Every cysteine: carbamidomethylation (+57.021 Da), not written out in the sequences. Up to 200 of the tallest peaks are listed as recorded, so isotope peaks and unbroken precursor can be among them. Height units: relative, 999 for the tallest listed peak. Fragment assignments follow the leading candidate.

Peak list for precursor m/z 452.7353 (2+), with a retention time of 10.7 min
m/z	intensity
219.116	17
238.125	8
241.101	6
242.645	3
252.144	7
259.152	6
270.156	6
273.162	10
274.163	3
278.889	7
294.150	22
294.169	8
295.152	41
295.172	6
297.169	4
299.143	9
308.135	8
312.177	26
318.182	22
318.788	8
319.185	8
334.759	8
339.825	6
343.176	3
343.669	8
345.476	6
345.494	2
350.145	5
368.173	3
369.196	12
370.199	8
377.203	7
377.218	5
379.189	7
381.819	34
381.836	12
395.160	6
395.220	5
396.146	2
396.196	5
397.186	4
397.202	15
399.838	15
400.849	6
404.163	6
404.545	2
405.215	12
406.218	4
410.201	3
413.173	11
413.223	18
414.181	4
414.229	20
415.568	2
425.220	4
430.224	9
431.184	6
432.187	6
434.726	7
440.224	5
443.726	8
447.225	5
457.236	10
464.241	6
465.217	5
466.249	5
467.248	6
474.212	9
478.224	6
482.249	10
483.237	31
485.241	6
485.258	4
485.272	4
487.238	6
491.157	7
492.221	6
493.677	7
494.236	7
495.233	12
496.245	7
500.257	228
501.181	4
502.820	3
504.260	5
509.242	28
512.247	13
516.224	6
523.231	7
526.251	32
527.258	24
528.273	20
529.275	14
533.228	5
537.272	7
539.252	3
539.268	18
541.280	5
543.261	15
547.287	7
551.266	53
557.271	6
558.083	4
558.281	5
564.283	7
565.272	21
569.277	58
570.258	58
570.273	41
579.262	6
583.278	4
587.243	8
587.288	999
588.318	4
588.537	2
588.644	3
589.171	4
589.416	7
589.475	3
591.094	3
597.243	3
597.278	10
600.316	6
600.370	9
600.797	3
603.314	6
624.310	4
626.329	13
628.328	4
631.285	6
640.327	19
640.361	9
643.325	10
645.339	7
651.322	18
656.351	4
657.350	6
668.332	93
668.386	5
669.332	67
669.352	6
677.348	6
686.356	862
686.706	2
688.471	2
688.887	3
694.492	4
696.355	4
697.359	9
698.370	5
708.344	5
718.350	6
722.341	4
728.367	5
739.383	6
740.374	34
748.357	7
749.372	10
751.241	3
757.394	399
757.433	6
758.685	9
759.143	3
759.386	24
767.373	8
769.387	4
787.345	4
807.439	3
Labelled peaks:
y2 +HR	312.177
y3 +T	413.223
y4 +S	500.257
y5 +S	587.288
y5++	294.150
y6 +V	686.356
y7 +A	757.394
b2 +FA	219.116
b3 +V	318.182
b4 +S	405.215
y2-H2O	294.169
y2-NH3	295.152
y3-H2O	395.220
y3-NH3	396.196
y4-H2O	482.249
y4-NH3	483.237
y5-H2O	569.277
y5-NH3	570.258
y7-H2O	739.383
y7-NH3	740.374
a4	377.218
prec-H2O++	443.726
b3 M+1	319.185
b4 M+1	406.218
Proposed sequence: FAVSSTHR - 0.99
Elemental formula: C39H61N13O12 | Calculated monoisotopic mass: 903.4563 Da | Cleavages seen: 6 of 7 | Protein: TonB-dependent receptor (CCNA_00185, A0A0H3C662) | Species: Caulobacter vibrioides

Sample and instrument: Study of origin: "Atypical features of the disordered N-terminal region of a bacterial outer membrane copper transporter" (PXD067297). This sample is of Caulobacter vibrioides NA1000 origin. Experimental condition: strain: NA1000; medium: PYE. The sample was digested using trypsin. The instrument was timsTOF Pro.